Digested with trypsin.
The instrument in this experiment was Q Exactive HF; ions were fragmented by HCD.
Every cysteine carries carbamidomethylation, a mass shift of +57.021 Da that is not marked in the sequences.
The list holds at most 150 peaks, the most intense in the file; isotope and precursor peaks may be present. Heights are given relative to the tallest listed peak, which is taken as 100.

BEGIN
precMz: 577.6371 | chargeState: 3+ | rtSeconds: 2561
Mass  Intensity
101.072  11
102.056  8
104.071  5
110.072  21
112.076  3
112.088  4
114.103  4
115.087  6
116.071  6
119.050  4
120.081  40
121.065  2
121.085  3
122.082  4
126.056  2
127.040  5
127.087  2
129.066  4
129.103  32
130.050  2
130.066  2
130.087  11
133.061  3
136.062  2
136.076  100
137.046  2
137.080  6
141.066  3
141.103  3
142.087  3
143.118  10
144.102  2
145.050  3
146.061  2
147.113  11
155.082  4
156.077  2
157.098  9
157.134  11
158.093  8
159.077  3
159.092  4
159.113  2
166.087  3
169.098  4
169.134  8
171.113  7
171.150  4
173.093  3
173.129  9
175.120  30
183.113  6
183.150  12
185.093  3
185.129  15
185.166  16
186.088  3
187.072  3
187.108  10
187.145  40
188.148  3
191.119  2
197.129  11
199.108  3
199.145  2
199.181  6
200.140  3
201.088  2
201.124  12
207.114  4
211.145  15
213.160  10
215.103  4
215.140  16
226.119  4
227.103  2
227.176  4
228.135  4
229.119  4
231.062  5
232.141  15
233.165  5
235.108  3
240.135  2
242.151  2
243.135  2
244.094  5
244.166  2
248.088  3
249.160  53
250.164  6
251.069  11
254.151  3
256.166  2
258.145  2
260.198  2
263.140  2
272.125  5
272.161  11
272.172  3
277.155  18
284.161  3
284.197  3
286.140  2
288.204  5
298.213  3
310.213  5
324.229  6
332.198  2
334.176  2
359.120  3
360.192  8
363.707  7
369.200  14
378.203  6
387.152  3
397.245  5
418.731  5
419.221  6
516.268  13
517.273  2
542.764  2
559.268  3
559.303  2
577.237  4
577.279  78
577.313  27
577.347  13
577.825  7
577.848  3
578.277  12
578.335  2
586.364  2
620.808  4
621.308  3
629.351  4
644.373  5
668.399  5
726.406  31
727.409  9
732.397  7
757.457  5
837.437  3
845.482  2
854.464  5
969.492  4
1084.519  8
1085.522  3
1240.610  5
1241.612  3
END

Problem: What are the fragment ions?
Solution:
m/z 136.076: immonium Y
m/z 249.160: a2
m/z 187.145: internal-LT-CO
m/z 120.081: immonium F
m/z 129.103: internal-GV-CO
m/z 726.406: y6
m/z 175.120: y1
m/z 110.072: immonium H
m/z 277.155: b2
m/z 215.140: internal-LT
m/z 211.145: internal-PL
m/z 232.141: y2
m/z 369.200: y3
m/z 516.268: y4
m/z 183.150: internal-PL-CO
m/z 101.072: immonium Q
m/z 197.129: internal-LT-H2O
m/z 272.161: internal-TLG
m/z 187.108: internal-VD-CO
m/z 143.118: internal-LG-CO
m/z 157.098: internal-GV
m/z 727.409: y6 13C
m/z 1084.519: y9
m/z 360.192: b3-H2O
m/z 158.093: y1-NH3
m/z 171.113: internal-LG
m/z 363.707: y6^2
m/z 137.080: immonium Y 13C
m/z 250.164: a2 13C
m/z 419.221: y7-NH3^2
m/z 378.203: b3
m/z 1240.610: y11
m/z 854.464: y7
m/z 272.125: internal-GVD
m/z 231.062: internal-DD
m/z 244.094: internal-DQ
m/z 620.808: y11^2
m/z 215.103: internal-VD
m/z 629.351: y5
m/z 112.088: immonium R-NH3
m/z 226.119: internal-QP
m/z 969.492: y8
m/z 359.120: internal-DDQ
m/z 1085.522: y9 13C
m/z 121.085: immonium F 13C
m/z 1241.612: y11 13C
m/z 387.152: internal-GVDD
m/z 188.148: internal-LT-CO 13C
m/z 837.437: y7-NH3
m/z 621.308: y11^2 13C
m/z 254.151: internal-TLG-H2O
m/z 517.273: y4 13C
m/z 542.764: y9^2

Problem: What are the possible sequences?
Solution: YLTLGVDDQPLFHGR
ID confidence: almost certain

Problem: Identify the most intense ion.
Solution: m/z 136.076, ion immonium Y, the immonium ion of tyrosine.

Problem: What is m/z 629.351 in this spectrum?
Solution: m/z 629.351 represents y5, namely the last 5 residues (LFHGR), charge 1+.

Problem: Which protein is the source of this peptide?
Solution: Beta-amylase Tri a 17 (BMY1, P93594, Triticum aestivum), residues 132 to 146 (shared; other genes: 11).

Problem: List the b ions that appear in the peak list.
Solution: b2 and b3.